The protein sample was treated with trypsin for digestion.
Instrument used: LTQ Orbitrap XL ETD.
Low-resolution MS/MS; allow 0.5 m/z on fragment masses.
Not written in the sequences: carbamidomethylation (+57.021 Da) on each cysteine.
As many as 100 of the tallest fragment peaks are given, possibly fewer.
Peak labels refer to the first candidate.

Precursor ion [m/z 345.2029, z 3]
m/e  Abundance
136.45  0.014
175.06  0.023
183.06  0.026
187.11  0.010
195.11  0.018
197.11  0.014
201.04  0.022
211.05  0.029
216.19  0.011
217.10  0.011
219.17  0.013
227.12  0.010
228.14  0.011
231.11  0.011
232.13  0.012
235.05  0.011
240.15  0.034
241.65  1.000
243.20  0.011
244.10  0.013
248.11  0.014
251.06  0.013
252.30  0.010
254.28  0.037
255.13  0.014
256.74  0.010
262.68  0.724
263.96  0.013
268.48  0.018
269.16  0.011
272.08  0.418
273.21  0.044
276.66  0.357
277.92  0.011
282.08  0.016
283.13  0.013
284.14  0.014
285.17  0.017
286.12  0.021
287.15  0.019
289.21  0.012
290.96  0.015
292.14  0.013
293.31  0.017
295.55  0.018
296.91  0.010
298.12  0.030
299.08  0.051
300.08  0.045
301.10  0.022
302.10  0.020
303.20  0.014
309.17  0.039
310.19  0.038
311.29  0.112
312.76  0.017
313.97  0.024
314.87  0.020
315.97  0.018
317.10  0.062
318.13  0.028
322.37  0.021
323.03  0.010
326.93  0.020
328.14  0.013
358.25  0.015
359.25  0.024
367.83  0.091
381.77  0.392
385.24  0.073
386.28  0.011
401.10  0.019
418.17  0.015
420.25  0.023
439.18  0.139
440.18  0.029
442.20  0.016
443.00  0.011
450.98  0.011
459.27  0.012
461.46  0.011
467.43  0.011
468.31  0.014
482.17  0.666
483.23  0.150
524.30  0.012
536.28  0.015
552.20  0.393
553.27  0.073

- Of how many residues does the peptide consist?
  It has 9 residues.

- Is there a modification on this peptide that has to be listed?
  Modifications to report: none.

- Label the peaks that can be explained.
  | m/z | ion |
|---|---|
| 175.06 | y1 |
| 241.65 | y4++ |
| 272.08 | y2 |
| 276.66 | b5++ |
| 298.12 | y5++ |
| 381.77 | b7++ |
| 385.24 | y3 |
| 386.28 | y3 iso1 |
| 420.25 | y7++ |
| 439.18 | b4 |
| 440.18 | b4 iso1 |
| 482.17 | y4 |
| 483.23 | y4 iso1 |
| 552.20 | b5 |
| 553.27 | b5 iso1 |

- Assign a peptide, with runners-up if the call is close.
  GHPFLPLPR - very high, 99%

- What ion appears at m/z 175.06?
  The identity of the m/z 175.06 peak is y1: the last residue (R), charge 1+.

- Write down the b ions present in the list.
  b4, b5 and b7.